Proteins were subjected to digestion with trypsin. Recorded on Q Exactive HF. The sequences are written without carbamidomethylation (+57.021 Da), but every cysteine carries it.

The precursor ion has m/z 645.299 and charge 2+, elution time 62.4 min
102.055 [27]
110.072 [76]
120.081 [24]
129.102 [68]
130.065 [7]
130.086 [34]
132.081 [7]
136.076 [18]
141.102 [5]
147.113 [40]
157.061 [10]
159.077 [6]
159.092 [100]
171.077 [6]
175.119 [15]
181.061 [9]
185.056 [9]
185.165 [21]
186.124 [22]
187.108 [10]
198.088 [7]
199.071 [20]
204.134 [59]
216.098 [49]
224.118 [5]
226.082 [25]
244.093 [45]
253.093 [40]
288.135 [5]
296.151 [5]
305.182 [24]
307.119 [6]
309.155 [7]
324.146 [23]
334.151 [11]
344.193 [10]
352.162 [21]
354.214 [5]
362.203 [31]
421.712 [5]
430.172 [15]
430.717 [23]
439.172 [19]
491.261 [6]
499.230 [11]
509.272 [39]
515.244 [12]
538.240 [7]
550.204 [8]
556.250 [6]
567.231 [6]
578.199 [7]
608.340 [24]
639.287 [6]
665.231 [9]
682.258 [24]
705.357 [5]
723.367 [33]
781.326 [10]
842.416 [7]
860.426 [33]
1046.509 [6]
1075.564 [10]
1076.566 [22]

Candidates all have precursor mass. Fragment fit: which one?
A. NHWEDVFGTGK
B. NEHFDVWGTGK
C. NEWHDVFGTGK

(C)
Matched fragment ions of the b and y series: 10 for A, 6 for B and 15 for C.

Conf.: confident, 99%
Peak labels:
y1 +K	147.113
y2 +G	204.134
y3 +T	305.182
y4 +G	362.203
y5 +F	509.272
y6 +V	608.340
y7 +D	723.367
y8 +H	860.426
y8²⁺	430.717
y9 +W	1046.509
b2 +NE	244.093
b3 +W	430.172
b4 +H	567.231
b5 +D	682.258
b6 +V	781.326
y1-H2O	129.102
y1-NH3	130.086
y2-H2O	186.124
y2-NH3	187.108
y4-H2O	344.193
y5-H2O	491.261
y7-H2O	705.357
y8-H2O	842.416
y8-H2O²⁺	421.712
y9-NH3²⁺	515.244
b2-H2O	226.082
b4-NH3	550.204
b5-NH3	665.231
a2	216.098
internal GT	159.077
internal HD	253.093
internal WH-CO	296.151
internal WH	324.146
internal HDV	352.162
internal WHD	439.172
internal HDVF	499.230
internal WHDV	538.240
E immonium	102.055
H immonium	110.072
F immonium	120.081
W immonium	159.092